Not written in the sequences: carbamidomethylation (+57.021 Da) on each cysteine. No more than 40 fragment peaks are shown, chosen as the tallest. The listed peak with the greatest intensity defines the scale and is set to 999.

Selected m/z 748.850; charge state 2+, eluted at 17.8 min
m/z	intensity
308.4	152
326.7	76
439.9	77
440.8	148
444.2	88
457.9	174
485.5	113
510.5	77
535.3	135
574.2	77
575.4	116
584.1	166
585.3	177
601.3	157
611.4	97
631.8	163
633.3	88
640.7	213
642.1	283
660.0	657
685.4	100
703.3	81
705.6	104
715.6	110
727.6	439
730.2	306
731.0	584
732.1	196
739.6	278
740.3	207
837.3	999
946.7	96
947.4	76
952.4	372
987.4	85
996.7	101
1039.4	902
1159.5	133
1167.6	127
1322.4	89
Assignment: TDLQSDPETTAYR (0.99)
Elemental formula: C62H97N17O26; Theoretical neutral mass: 1495.6791 Da; Share of listed intensity explained: 56%; Bonds covered: 9 of 12; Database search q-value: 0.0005; Source protein: 23S rRNA (Cytosine1962-C5)-methyltransferase (C8U37_106115, A0A2T5IMC5); Protein positions: 89-101
Assignments:
439.9 b4-H2O
510.5 y4
575.4 y10-H2O^2
584.1 y10^2
611.4 y5
631.8 y11-H2O^2
640.7 y11^2
642.1 b6-H2O
660.0 b6
739.6 parent-H2O^2
837.3 y7
952.4 y8
987.4 b9
1039.4 y9
1159.5 b11
1167.6 y10
1322.4 b12

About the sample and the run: Organism(s): Trichococcus patagoniensis. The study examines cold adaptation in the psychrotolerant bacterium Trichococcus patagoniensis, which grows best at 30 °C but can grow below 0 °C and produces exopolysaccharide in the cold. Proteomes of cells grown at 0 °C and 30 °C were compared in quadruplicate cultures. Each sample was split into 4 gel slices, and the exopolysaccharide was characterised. Recorded for this sample: strain: DSM 18806T; material: cells; treatment: growth at 30 °C; extract: French press lysate, in-gel tryptic digest; fraction: gel slice b. The protein sample was treated with trypsin for digestion. Mass spectrometer: LTQ Orbitrap. Fragmentation method: CID. MS2 resolution: low (0.5 m/z tolerance).